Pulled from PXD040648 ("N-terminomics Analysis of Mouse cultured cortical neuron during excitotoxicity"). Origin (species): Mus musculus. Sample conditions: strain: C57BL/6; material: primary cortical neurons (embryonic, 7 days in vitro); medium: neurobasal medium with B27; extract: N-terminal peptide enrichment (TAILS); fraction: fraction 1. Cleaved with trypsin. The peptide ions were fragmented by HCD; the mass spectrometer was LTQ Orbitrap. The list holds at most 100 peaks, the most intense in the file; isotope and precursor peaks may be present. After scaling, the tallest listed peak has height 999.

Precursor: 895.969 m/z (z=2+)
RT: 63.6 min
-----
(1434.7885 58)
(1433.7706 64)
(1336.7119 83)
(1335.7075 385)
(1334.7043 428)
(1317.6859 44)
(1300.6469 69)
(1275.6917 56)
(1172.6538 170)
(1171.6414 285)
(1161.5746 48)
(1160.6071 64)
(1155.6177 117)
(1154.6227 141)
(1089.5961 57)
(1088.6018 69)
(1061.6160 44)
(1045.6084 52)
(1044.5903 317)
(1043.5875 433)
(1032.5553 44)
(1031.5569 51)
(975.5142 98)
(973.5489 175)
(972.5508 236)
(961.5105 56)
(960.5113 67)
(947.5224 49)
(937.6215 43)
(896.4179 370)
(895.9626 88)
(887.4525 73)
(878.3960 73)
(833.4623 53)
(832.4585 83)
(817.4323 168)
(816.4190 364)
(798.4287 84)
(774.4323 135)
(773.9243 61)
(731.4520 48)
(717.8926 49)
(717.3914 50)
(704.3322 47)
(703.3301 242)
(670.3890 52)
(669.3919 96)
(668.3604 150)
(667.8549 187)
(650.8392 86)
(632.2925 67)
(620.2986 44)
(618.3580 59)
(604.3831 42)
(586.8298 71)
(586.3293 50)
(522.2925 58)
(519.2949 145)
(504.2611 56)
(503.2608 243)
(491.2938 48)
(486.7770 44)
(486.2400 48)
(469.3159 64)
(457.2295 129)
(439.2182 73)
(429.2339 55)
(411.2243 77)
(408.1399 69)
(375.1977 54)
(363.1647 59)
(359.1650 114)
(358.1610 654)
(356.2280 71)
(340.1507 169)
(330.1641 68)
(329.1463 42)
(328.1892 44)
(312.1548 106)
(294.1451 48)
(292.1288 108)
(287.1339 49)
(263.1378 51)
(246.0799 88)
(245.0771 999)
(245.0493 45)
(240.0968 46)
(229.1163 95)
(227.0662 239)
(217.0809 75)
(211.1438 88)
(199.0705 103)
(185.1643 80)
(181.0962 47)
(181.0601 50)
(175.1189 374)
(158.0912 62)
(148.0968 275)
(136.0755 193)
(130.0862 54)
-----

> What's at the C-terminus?
R (arginine).

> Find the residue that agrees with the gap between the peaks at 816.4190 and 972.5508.
The peaks are 156.1318 apart, matching lysine (K) with dimethylation with residue mass 156.1263.

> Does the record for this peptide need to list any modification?
The answer is yes: dimethylation on K8.

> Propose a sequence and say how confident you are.
EDLVYQAK[Dimethyl]LAEQAER
Match probability: 90%

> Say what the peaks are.
136.0755 (Y immonium) | 158.0912 (y(1)-NH3) | 175.1189 (y(1)) | 217.0809 (a(2)) | 227.0662 (b(2)-H2O) | 229.1163 (DL internal) | 245.0771 (b(2)) | 246.0799 (b(2) 13C) | 263.1378 (VY internal) | 287.1339 (y(2)-NH3) | 292.1288 (YQ internal) | 328.1892 (DLV internal) | 329.1463 (AEQ internal) | 330.1641 (a(3)) | 340.1507 (b(3)-H2O) | 356.2280 (QAK[Dimethyl] internal) | 358.1610 (b(3)) | 359.1650 (b(3) 13C) | 363.1647 (YQA internal) | 375.1977 (y(3)) | 429.2339 (a(4)) | 439.2182 (b(4)-H2O) | 457.2295 (b(4)) | 469.3159 (QAK[Dimethyl]L internal) | 486.7770 (y(8)++) | 503.2608 (y(4)) | 504.2611 (y(4) 13C) | 519.2949 (YQAK[Dimethyl] internal) | 522.2925 (y(9)++) | 586.3293 (y(10)++) | 586.8298 (y(10)++ 13C) | 620.2986 (b(5)) | 632.2925 (y(5)) | 667.8549 (y(11)++) | 668.3604 (y(11)++ 13C) | 703.3301 (y(6)) | 704.3322 (y(6) 13C) | 717.3914 (y(12)++) | 717.8926 (y(12)++ 13C) | 773.9243 (y(13)++) | 816.4190 (y(7)) | 887.4525 (prec-NH3++) | 895.9626 (prec++) | 947.5224 (a(8)) | 972.5508 (y(8)) | 973.5489 (y(8) 13C) | 975.5142 (b(8)) | 1043.5875 (y(9)) | 1044.5903 (y(9) 13C) | 1088.6018 (b(9)) | 1089.5961 (b(9) 13C) | 1154.6227 (y(10)-NH3) | 1155.6177 (y(10)-NH3 13C) | 1171.6414 (y(10)) | 1172.6538 (y(10) 13C) | 1317.6859 (y(11)-NH3) | 1334.7043 (y(11)) | 1335.7075 (y(11) 13C) | 1336.7119 (y(11) 13C2) | 1433.7706 (y(12))

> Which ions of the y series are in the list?
y1, y3, y4, y5, y6, y7, y8, y9, y10, y11, y12 and y13.

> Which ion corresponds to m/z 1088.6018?
mz=1088.6018; ion=b(9); description=the first 9 residues (EDLVYQAKL), charge 1+

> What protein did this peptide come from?
14-3-3 protein epsilon (Ywhae, P62259), residues 5 to 19.

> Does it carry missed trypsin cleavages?
Missed cleavages: none.